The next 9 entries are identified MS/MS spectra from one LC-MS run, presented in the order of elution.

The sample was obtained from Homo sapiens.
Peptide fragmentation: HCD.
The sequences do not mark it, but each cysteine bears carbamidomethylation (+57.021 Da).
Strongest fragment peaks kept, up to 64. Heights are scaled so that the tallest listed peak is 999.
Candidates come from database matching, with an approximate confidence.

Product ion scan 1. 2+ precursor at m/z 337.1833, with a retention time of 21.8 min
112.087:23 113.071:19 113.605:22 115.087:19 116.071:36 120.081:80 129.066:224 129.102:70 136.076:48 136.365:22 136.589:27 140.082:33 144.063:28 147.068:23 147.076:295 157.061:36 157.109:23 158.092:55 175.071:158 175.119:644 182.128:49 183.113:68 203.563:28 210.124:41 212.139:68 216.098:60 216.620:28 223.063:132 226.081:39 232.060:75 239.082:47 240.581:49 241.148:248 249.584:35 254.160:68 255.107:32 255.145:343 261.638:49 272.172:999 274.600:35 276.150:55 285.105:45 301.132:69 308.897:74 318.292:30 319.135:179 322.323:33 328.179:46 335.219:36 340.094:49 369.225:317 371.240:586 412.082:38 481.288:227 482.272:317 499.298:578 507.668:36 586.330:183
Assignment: SSQVPR
Assignment confidence: 99%
Calculated monoisotopic mass: 672.3555 Da
Backbone bonds with an ion: 5 of 5
Peak assignments: immonium R-NH3 (112.087), a2 (147.076), b2-H2O (157.061), y1-H2O (157.109), y1-NH3 (158.092), b2 (175.071), y1 (175.119), internal SQ (216.098), y2-H2O (254.160), y2-NH3 (255.145), y2 (272.172), p-H2O²⁺ (328.179), y3 (371.240), y4-H2O (481.288), y4-NH3 (482.272), y4 (499.298), y5 (586.330)

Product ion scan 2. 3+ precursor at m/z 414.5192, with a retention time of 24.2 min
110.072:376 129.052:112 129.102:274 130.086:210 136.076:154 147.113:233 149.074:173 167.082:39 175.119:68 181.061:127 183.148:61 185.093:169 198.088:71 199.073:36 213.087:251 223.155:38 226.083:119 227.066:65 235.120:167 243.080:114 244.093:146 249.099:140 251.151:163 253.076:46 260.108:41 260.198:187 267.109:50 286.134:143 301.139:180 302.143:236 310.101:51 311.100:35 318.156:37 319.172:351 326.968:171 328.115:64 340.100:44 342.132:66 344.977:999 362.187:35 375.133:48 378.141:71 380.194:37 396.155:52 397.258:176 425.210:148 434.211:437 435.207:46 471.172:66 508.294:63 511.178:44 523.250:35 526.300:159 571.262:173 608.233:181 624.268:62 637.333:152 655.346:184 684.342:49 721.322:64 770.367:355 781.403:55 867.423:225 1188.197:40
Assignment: MQDPDEEHLK
Assignment confidence: 99%
Calculated monoisotopic mass: 1240.5394 Da
Backbone bonds with an ion: 8 of 9
Peak assignments: immonium H (110.072), y1-H2O (129.102), y1-NH3 (130.086), y1 (147.113), b2-NH3 (243.080), b2 (260.108), y2 (260.198), y5-H2O²⁺ (319.172), internal DPD (328.115), internal PDE (342.132), b3 (375.133), internal EEH-H2O (378.141), internal EHL (380.194), internal EEH (396.155), y3 (397.258), y7-H2O²⁺ (425.210), y7²⁺ (434.211), internal PDEE (471.172), y4-H2O (508.294), internal DEEH (511.178), y4 (526.300), internal PDEEH (608.233), y5-H2O (637.333), y5 (655.346), internal PDEEHL (721.322), y6 (770.367), y7 (867.423)

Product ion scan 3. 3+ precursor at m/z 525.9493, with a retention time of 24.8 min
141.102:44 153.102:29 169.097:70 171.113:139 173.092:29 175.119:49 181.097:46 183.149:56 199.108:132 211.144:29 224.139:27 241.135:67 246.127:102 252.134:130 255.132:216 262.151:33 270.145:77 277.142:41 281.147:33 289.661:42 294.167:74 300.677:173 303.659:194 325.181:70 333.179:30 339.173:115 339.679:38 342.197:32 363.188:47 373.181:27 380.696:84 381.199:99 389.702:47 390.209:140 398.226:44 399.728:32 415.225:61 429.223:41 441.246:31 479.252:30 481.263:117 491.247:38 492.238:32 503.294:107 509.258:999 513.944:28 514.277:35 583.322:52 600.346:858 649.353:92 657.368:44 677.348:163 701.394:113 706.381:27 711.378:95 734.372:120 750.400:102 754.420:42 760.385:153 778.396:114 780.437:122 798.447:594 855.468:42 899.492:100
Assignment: RHSQPATPTPLQSR
Assignment confidence: 99%
Calculated monoisotopic mass: 1574.8277 Da
Backbone bonds with an ion: 12 of 13
Peak assignments: internal PA-CO (141.102), internal PA (169.097), internal TP-CO (171.113), internal AT (173.092), y1 (175.119), internal TP-H2O (181.097), internal PL-CO (183.149), internal TP (199.108), internal PL (211.144), b4-H2O²⁺ (246.127), internal PAT-H2O (252.134), b4²⁺ (255.132), y2 (262.151), internal PAT (270.145), b2-NH3 (277.142), b2 (294.167), y5²⁺ (300.677), b5²⁺ (303.659), y6-H2O²⁺ (342.197), b3-H2O (363.188), y3-NH3 (373.181), b7-H2O²⁺ (380.696), b3 (381.199), b7²⁺ (389.702), y3 (390.209), y7²⁺ (399.728), b8-H2O²⁺ (429.223), y8-H2O²⁺ (441.246), a4 (481.263), b4-H2O (491.247), y4 (503.294), b4 (509.258), y5-NH3 (583.322), y5 (600.346), a6 (649.353), b6 (677.348), y6 (701.394), a7 (750.400), b7-H2O (760.385), b7 (778.396), y7-H2O (780.437), y7 (798.447), y8 (899.492)

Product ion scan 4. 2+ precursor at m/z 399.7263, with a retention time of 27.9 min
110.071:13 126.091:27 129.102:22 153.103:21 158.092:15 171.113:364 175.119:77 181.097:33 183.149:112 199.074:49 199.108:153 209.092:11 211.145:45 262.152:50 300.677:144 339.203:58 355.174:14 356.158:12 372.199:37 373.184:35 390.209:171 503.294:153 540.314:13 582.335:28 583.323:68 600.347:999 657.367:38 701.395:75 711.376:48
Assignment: PTPLQSR
Assignment confidence: 99%
Calculated monoisotopic mass: 797.4396 Da
Backbone bonds with an ion: 6 of 6
Peak assignments: y1-NH3 (158.092), a2 (171.113), y1 (175.119), b2-H2O (181.097), internal PL-CO (183.149), b2 (199.108), internal PL (211.145), y2 (262.152), y5²⁺ (300.677), internal PLQ (339.203), y3-H2O (372.199), y3-NH3 (373.184), y3 (390.209), y4 (503.294), y5-H2O (582.335), y5-NH3 (583.323), y5 (600.347), y6 (701.395)

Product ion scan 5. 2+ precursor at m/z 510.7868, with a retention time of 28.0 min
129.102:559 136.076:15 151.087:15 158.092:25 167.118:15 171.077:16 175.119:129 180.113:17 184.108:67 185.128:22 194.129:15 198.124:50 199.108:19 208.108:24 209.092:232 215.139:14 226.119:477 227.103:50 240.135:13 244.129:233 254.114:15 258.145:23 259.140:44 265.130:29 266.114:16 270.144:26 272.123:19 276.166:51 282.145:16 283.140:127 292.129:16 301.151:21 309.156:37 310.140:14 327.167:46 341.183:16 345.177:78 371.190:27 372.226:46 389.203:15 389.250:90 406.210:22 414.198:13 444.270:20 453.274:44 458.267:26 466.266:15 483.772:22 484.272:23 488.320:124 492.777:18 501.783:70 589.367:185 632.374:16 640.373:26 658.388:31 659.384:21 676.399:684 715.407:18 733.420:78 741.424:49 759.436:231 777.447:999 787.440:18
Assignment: DKTSTVLTR
Assignment confidence: 99%
Calculated monoisotopic mass: 1019.5611 Da
Backbone bonds with an ion: 8 of 8
Peak assignments: y1-NH3 (158.092), y1 (175.119), internal LT (215.139), b2-H2O (226.119), b2-NH3 (227.103), b2 (244.129), y2-NH3 (259.140), y2 (276.166), b3-H2O (327.167), b3 (345.177), y3-NH3 (372.226), internal TSTV (389.203), y3 (389.250), b4-H2O (414.198), y8-H2O²⁺ (444.270), y8²⁺ (453.274), y4 (488.320), p-H2O²⁺ (501.783), y5 (589.367), y6-H2O (658.388), y6 (676.399), y7-H2O (759.436), y7 (777.447)

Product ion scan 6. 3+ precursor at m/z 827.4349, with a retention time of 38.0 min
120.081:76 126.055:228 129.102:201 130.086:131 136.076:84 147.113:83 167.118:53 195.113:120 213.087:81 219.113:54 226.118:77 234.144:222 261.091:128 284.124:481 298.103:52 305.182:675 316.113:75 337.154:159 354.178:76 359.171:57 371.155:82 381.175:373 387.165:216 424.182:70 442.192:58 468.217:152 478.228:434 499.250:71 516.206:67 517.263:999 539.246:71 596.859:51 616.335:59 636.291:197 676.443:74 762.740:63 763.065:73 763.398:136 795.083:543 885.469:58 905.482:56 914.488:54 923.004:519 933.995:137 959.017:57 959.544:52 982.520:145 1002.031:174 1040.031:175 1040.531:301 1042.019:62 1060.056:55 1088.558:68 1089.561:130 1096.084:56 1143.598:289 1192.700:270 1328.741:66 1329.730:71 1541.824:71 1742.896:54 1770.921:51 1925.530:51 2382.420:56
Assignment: PPPADSAPQQNGQPLRPLVPDASK
Assignment confidence: 90%
Calculated monoisotopic mass: 2479.2819 Da
Backbone bonds with an ion: 10 of 23
Peak assignments: y1-H2O (129.102), y1-NH3 (130.086), y1 (147.113), a2 (167.118), b2 (195.113), internal PD (213.087), internal PQ (226.118), y2 (234.144), internal PAD (284.124), y3 (305.182), internal PQQ (354.178), internal PADS (371.155), internal PPAD (381.175), internal PADSA (442.192), internal PQQN (468.217), b5 (478.228), y5-H2O (499.250), y5 (517.263), internal PPADSA (539.246), y11²⁺ (596.859), y6 (616.335), b7 (636.291), y23³⁺ (795.083), y17-NH3²⁺ (914.488), y17²⁺ (923.004), b19²⁺ (982.520), y19²⁺ (1002.031), b21²⁺ (1088.558), y22²⁺ (1143.598), y11 (1192.700)

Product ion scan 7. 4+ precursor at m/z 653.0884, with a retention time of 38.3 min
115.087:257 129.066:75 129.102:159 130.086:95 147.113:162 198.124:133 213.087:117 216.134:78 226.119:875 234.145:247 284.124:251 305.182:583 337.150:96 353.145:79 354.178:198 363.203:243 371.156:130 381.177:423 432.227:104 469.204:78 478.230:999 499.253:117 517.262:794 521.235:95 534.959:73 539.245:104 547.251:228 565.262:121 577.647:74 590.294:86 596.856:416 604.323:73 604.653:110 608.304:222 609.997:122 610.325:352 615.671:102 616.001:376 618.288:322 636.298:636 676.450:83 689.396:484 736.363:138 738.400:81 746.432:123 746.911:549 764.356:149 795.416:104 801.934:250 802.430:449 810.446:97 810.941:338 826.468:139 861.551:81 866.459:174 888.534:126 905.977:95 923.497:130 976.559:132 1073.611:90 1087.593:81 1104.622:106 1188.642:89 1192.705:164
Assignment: GAPPPADSAPQQN(deam)GQPLRPLVPDASK
Assignment confidence: 90%
Calculated monoisotopic mass: 2608.3245 Da
Backbone bonds with an ion: 12 of 25
Peak assignments: b2 (129.066), y1-H2O (129.102), y1-NH3 (130.086), y1 (147.113), a3 (198.124), internal PD (213.087), y2-H2O (216.134), b3 (226.119), y2 (234.145), internal PAD (284.124), y3 (305.182), internal PQQ (354.178), internal APPP (363.203), internal PADS (371.156), internal PPAD (381.177), internal PQQN(deam) (469.204), internal PPPAD (478.230), y5-H2O (499.253), y5 (517.262), internal PPADSA (539.245), internal PPPADS (565.262), y11²⁺ (596.856), y17³⁺ (616.001), internal PLRPLV (676.450), y13²⁺ (689.396), a9 (736.363), y14-NH3²⁺ (738.400), y14²⁺ (746.911), b9 (764.356), y23³⁺ (795.416), y15-H2O²⁺ (801.934), y15-NH3²⁺ (802.430), y15²⁺ (810.941), y8 (826.468), y16-NH3²⁺ (866.459), y17²⁺ (923.497), y11 (1192.705)

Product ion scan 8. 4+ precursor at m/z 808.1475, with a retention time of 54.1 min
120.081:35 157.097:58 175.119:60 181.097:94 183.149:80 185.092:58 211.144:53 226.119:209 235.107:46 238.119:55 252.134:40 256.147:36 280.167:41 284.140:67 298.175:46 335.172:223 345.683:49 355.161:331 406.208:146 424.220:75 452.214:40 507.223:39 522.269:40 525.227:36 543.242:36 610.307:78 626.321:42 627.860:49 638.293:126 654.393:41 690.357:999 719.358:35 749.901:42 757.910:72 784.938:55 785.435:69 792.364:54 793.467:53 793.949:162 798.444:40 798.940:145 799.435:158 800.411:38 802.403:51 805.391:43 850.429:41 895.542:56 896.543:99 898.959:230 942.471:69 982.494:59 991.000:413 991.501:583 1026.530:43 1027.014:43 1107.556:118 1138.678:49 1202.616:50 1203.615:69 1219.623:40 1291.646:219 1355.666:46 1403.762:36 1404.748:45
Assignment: STPQEPWPGPTAPSPTSRPPWAVDPAFAER
Assignment confidence: 90%
Calculated monoisotopic mass: 3228.5629 Da
Backbone bonds with an ion: 12 of 29
Peak assignments: immonium F (120.081), y1 (175.119), internal PGP (252.134), y6²⁺ (345.683), internal PQE (355.161), internal PGPTA (424.220), internal PQEP (452.214), y4 (522.269), b5-H2O (525.227), b5 (543.242), internal PQEPW (638.293), y6 (690.357), y7 (805.391), y15²⁺ (850.429), y16²⁺ (898.959), y17²⁺ (942.471), y18-NH3²⁺ (982.494), y18²⁺ (991.000), y18²⁺+i (991.501), y19²⁺ (1026.530), y23²⁺ (1202.616), y12 (1355.666)

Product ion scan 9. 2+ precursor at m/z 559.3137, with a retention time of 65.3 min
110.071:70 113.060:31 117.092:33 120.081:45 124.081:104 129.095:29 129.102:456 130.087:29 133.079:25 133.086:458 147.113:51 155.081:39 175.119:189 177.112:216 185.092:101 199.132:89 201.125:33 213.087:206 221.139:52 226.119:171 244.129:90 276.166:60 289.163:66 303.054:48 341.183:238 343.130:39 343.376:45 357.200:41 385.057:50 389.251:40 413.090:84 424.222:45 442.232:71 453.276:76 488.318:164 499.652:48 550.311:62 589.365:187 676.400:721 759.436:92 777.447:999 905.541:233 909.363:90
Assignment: PDKTSTVLTR
Assignment confidence: 99%
Calculated monoisotopic mass: 1116.6139 Da
Backbone bonds with an ion: 8 of 9
Peak assignments: y1 (175.119), a2 (185.092), internal TV (201.125), b2 (213.087), internal DK (244.129), y2 (276.166), b3 (341.183), y3 (389.251), b4-H2O (424.222), b4 (442.232), y8²⁺ (453.276), y4 (488.318), p-H2O²⁺ (550.311), y5 (589.365), y6 (676.400), y7-H2O (759.436), y7 (777.447), y8 (905.541)